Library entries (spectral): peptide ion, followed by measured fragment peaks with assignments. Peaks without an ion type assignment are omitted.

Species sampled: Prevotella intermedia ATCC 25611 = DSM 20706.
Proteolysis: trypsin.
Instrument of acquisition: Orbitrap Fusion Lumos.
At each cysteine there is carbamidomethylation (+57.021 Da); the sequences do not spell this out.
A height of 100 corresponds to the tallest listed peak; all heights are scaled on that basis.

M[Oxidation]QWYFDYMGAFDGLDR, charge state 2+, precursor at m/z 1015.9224
	<136.076, 5.96> "immonium Y"
	<159.092, 14.56> "immonium W"
	<175.119, 32.54> "y1"
	<212.103, 12.21> "b2-CH4SO"
	<248.107, 2.57> "a2"
	<258.091, 6.15> "b2-H2O"
	<259.075, 19.40> "b2-NH3"
	<260.106, 5.35> "int(MGA)"
	<273.119, 3.63> "y2-NH3"
	<276.101, 68.26> "b2"
	<290.146, 5.24> "y2"
	<322.155, 6.93> "int(WY-CO)"
	<350.150, 5.10> "int(WY)"
	<398.182, 20.10> "b3-CH4SO"
	<403.230, 2.43> "y3"
	<426.166, 7.20> "int(YFD)"
	<434.186, 5.49> "a3"
	<443.225, 2.50> "y4-NH3"
	<444.170, 3.81> "b3-H2O"
	<445.153, 5.37> "b3-NH3"
	<460.252, 100.00> "y4"
	<462.181, 71.09> "b3"
	<558.253, 2.29> "y5-NH3"
	<561.245, 4.09> "b4-CH4SO"
	<575.278, 10.52> "y5"
	<597.249, 4.66> "a4"
	<612.245, 2.83> "int(WYFD)"
	<625.244, 9.21> "b4"
	<722.347, 16.02> "y6"
	<793.384, 10.29> "y7"
	<833.382, 2.55> "y8-NH3"
	<850.405, 58.45> "y8"
	<981.445, 41.41> "y9"
	<1144.508, 64.16> "y10"
	<1241.527, 2.30> "y11-H2O"
	<1242.518, 2.70> "y11-NH3"
	<1259.534, 49.95> "y11"
	<1388.593, 2.62> "y12-H2O"
	<1406.602, 70.70> "y12"
	<1552.654, 2.69> "y13-NH3"
	<1569.664, 57.96> "y13"
	<1755.743, 24.18> "y14"
Probability: 99%

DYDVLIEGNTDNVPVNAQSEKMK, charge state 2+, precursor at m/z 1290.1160
	<129.102, 5.59> "y1-H2O"
	<213.159, 6.41> "int(VL)"
	<251.102, 5.54> "a2"
	<279.098, 12.57> "b2"
	<328.187, 8.52> "int(DVL)"
	<394.125, 77.00> "b3"
	<465.196, 8.91> "a4"
	<476.217, 5.25> "int(SEKM)"
	<493.193, 54.88> "b4"
	<606.277, 37.74> "b5"
	<622.321, 12.56> "y5"
	<719.366, 8.36> "b6"
	<750.382, 7.42> "y6"
	<821.419, 9.49> "y7"
	<935.461, 14.58> "y8"
	<1114.556, 8.84> "y10-NH3"
	<1131.581, 100.00> "y10"
	<1230.652, 9.83> "y11"
	<1344.688, 13.68> "y12"
	<1459.718, 7.62> "y13"
	<1460.718, 10.74> "y13 iso1"
	<1731.831, 23.06> "y16"
	<1842.848, 7.20> "y17-H2O"
	<1843.861, 9.00> "y17-NH3"
Probability: 99%

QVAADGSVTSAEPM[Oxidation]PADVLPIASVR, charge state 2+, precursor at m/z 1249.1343
	<175.119, 6.79> "y1"
	<200.139, 20.41> "a2"
	<228.134, 16.11> "b2"
	<242.149, 6.84> "int(VAA)"
	<274.189, 6.43> "y2"
	<282.144, 12.15> "b3-NH3"
	<299.172, 11.38> "b3"
	<357.176, 6.51> "int(VAAD)"
	<361.217, 10.17> "y3"
	<370.207, 6.77> "b4"
	<432.257, 14.59> "y4"
	<467.224, 10.69> "b5-H2O"
	<468.211, 7.07> "b5-NH3"
	<611.273, 7.60> "b7-H2O"
	<612.263, 9.40> "b7-NH3"
	<642.393, 60.74> "y6"
	<755.474, 18.27> "y7"
	<854.545, 20.54> "y8"
	<1137.660, 33.59> "y11"
	<1317.750, 100.00> "y13-CH4SO"
	<1381.747, 46.12> "y13"
	<1446.796, 9.06> "y14-CH4SO"
	<1517.830, 17.53> "y15-CH4SO"
	<1604.856, 23.34> "y16-CH4SO"
	<1668.843, 13.33> "y16"
	<1705.905, 14.40> "y17-CH4SO"
	<1706.910, 23.36> "y17-CH4SO iso1"
	<1769.904, 15.22> "y17"
Probability: 99%

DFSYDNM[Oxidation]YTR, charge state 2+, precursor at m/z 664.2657
	<120.080, 13.23> "immonium F"
	<136.075, 13.56> "immonium Y"
	<175.119, 9.59> "y1"
	<223.107, 19.30> "int(SY-CO)"
	<235.107, 100.00> "a2"
	<251.102, 6.76> "int(SY)"
	<263.102, 29.35> "b2"
	<276.166, 8.11> "y2"
	<322.140, 2.30> "a3"
	<332.124, 13.95> "b3-H2O"
	<350.134, 9.25> "b3"
	<366.129, 2.84> "int(SYD)"
	<439.230, 10.53> "y3"
	<489.702, 2.08> "y7²⁺"
	<522.266, 2.79> "y4-CH4SO"
	<586.263, 4.00> "y4"
	<636.309, 15.66> "y5-CH4SO"
	<700.307, 13.89> "y5"
	<751.336, 24.60> "y6-CH4SO"
	<815.333, 36.06> "y6"
	<914.398, 19.71> "y7-CH4SO"
	<978.396, 21.52> "y7"
	<1001.429, 41.41> "y8-CH4SO"
	<1047.421, 3.49> "y8-H2O"
	<1065.427, 35.62> "y8"
Probability: 99%